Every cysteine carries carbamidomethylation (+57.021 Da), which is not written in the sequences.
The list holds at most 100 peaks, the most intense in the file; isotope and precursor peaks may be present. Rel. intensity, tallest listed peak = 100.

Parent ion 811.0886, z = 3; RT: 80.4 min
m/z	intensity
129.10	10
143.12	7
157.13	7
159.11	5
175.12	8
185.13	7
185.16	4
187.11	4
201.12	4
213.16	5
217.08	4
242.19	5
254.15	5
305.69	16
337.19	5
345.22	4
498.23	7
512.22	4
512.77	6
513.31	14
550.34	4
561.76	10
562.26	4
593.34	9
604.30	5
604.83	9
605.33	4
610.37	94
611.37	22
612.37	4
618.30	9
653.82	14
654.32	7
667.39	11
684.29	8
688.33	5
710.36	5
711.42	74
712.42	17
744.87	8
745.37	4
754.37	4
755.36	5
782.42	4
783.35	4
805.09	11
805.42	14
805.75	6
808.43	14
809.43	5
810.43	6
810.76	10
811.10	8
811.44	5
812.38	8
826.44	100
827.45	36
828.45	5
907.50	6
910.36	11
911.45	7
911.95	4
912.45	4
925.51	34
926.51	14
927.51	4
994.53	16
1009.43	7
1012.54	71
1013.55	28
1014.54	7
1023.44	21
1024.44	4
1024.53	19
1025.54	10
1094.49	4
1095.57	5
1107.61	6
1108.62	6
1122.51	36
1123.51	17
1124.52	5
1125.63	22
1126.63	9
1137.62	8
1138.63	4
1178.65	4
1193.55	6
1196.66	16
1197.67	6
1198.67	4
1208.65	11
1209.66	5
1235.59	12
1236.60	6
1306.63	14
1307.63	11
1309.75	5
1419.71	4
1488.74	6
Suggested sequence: IKT(ph)EDGEGIVIALSVDTPPAAVR [0.95]
Modified residues: phosphorylation on T3; Calculated monoisotopic mass: 2430.2407 Da; Intensity explained: 89%; Backbone bonds with an ion: 14 of 22; Organism: Homo sapiens
Annotation: int. IA-CO = 157.13, int. SV-CO = 159.11, y1 = 175.12, int. IA = 185.13, int. IV-CO = 185.16, int. SV = 187.11, int. LS = 201.12, int. IV = 213.16, int. DT = 217.08, b2 = 242.19, y6++ = 305.69, int. PPAA = 337.19, y3 = 345.22, b9++ = 512.22, b10-H3PO4++ = 512.77, y5 = 513.31, b10++ = 561.76, b10++ isotope = 562.26, y6-NH3 = 593.34, b12-H3PO4++ = 604.83, b12-H3PO4++ isotope = 605.33, y6 = 610.37, y6 isotope = 611.37, y6 2nd isotope = 612.37, b11++ = 618.30, b12++ = 653.82, b12++ isotope = 654.32, b13++ = 710.36, y7 = 711.42, y7 isotope = 712.42, b14-H2O++ = 744.87, b14-H2O++ isotope = 745.37, b7-H3PO4 = 755.36, precursor-H2O+++ = 805.09, precursor-H2O+++ isotope = 805.42, precursor-H2O+++ 2nd isotope = 805.75, y8-H2O = 808.43, y8-H2O isotope = 809.43, y8 = 826.44, y8 isotope = 827.45, y8 2nd isotope = 828.45, y9-H2O = 907.50, b8 = 910.36, b17++ = 911.45, b17++ isotope = 911.95, b17++ 2nd isotope = 912.45, y9 = 925.51, y9 isotope = 926.51, y9 2nd isotope = 927.51, y10-H2O = 994.53, y10 = 1012.54, y10 isotope = 1013.55, y10 2nd isotope = 1014.54, b9 = 1023.44, b9 isotope = 1024.44, b10-H3PO4 = 1024.53, b10-H3PO4 isotope = 1025.54, y11-H2O = 1107.61, y11-H2O isotope = 1108.62, b10 = 1122.51, b10 isotope = 1123.51, b10 2nd isotope = 1124.52, y11 = 1125.63, y11 isotope = 1126.63, b11-H3PO4 = 1137.62, b11-H3PO4 isotope = 1138.63, y12-H2O = 1178.65, y12 = 1196.66, y12 isotope = 1197.67, y12 2nd isotope = 1198.67, b12-H3PO4 = 1208.65, b12-H3PO4 isotope = 1209.66, b11 = 1235.59, b11 isotope = 1236.60, b12 = 1306.63, b12 isotope = 1307.63, y13 = 1309.75, b13 = 1419.71, b14-H2O = 1488.74

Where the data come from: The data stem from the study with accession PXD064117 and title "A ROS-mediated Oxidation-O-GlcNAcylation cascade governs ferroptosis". The specimen is from Homo sapiens. The study examines how ferroptosis-induced reactive oxygen species oxidise and activate O-GlcNAc transferase (OGT), which O-GlcNAcylates FOXK2 to drive SLC7A11 transcription and ferroptosis resistance in hepatocellular carcinoma. Immunoprecipitated FOXK2 and gel-purified OGT were digested and analysed by LC-MS/MS to map O-GlcNAcylation and oxidation sites. Sample conditions: material: immunoprecipitated FOXK2 protein; extract: FOXK2 immunoprecipitation, S-Trap digest. Digestion was done with trypsin. Fragment spectra were generated by HCD and measured on Orbitrap Fusion Lumos.